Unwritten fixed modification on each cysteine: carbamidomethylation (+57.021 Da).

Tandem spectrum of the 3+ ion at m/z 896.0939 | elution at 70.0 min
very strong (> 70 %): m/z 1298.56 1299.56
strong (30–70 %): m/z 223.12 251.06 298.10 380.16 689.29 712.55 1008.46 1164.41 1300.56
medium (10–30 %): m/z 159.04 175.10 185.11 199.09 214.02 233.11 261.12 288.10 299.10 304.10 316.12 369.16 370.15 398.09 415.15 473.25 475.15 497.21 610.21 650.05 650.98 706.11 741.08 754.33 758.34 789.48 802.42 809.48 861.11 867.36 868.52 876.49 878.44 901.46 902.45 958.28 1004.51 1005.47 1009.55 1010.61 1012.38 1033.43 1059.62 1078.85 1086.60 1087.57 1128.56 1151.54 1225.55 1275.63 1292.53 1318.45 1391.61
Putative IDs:
1) DTVVVR[Deamidated]TYVEDQEFHISSFEER - probable, 85%
Modifications: citrullination on R6; Theoretical neutral mass: 2685.2558 Da; Mass error: +1.5 ppm; Bond coverage: 10 of 21; Precursor neutral mass: 2685.260 Da
Labelled peaks: y1 (175.10), y2 (304.10), y6 (754.33), y7 (867.36), y8 (1004.51), y9 (1151.54), y14++ (876.49), y16++ (1008.46), y18+++ (758.34), b3 (316.12), b2-H2O (199.09), b3-H2O (298.10), b15-H2O++ (901.46), a3 (288.10), b4 or y3-H2O (415.15), y15++ or b16-H2O++ (958.28)

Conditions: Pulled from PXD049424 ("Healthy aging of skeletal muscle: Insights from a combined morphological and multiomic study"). Derived from Homo sapiens. The sample: material: skeletal muscle biopsy; clinical group: healthy (no neuromuscular disorder); extract: whole tissue protein lysate, tryptic digest. enzyme=trypsin. For these measurements the instrument was Orbitrap Fusion Lumos and fragmentation was done by HCD. Low-resolution MS/MS; allow 0.5 m/z on fragment masses.